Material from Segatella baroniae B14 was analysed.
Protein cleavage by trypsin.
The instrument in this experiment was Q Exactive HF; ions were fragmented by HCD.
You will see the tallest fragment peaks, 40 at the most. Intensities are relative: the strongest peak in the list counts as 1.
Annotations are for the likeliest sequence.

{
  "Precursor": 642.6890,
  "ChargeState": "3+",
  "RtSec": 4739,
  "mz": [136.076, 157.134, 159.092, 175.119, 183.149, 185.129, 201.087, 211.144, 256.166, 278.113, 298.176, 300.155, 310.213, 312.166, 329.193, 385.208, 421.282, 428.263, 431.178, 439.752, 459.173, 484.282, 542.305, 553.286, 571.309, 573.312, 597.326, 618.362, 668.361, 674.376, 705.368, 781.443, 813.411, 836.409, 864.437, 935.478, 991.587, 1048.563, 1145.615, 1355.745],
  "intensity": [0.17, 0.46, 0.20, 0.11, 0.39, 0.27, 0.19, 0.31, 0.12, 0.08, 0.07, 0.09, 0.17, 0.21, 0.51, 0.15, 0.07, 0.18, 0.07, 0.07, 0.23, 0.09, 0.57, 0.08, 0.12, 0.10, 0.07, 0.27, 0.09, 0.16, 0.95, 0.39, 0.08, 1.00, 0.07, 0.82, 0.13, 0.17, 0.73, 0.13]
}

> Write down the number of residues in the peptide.
18 residues long.

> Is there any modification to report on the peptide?
No modifications to list.

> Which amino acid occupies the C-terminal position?
The residue is arginine (R).

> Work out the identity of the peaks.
{"836.409": "y7+", "705.368": "y6+", "935.478": "y8+", "1145.615": "y10+", "542.305": "y5+", "329.193": "y3+", "157.134": "a2+", "781.443": "b8+", "183.149": "int PL-CO", "211.144": "int PL", "185.129": "b2+", "312.166": "y3-NH3+", "201.087": "int AE", "428.263": "y4+", "1048.563": "y9+", "136.076": "Imm-Y", "310.213": "int PIV", "385.208": "b4+", "991.587": "b10+", "1355.745": "y12+", "571.309": "b6+", "256.166": "b3+", "175.119": "y1+", "573.312": "y10++", "668.361": "b7+", "300.155": "int AEV", "484.282": "b5+", "278.113": "int YN", "298.176": "int SPL", "421.282": "int PLPI"}

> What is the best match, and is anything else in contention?
* AIAEVSPLPIVMYNVPGR | almost certain, 99%

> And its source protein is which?
4-hydroxy-tetrahydrodipicolinate synthase (dapA, D8DWI3), residues 125 to 142.